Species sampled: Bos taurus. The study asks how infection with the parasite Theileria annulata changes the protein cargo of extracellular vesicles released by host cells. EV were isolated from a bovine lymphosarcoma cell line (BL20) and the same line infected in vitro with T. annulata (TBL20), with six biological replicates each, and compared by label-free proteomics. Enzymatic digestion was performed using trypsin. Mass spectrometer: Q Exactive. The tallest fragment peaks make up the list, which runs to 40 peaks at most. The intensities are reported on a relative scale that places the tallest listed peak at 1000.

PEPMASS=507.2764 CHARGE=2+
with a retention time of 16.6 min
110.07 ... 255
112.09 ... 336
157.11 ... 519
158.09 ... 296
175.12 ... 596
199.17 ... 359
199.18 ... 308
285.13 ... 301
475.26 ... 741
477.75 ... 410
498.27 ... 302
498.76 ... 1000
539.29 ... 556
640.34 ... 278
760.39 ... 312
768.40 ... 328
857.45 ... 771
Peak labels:
ion	m/z
y1 +R	175.12
y4 +TQA	475.26
y7 +AVD	760.39
y8 +P	857.45
b5	539.29
b6 +T	640.34
b7 +Q	768.40
y1-H2O	157.11
y1-NH3	158.09
prec-H2O 2+	498.27
prec-NH3 2+	498.76
imm(R-NH3)	112.09
Suggested sequence: RPAVDTQAR
Match confidence: 0.99
Mods: none
Theoretical neutral mass: 1012.5414 Da
Mass error: -3.1 ppm
Explained intensity: 79%
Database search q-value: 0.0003
From protein: Stomatin (STOM, A0AAA9RSI1)
Location: 5-13
Measured neutral mass: 1012.538 Da
Order taken from the database: A3-D5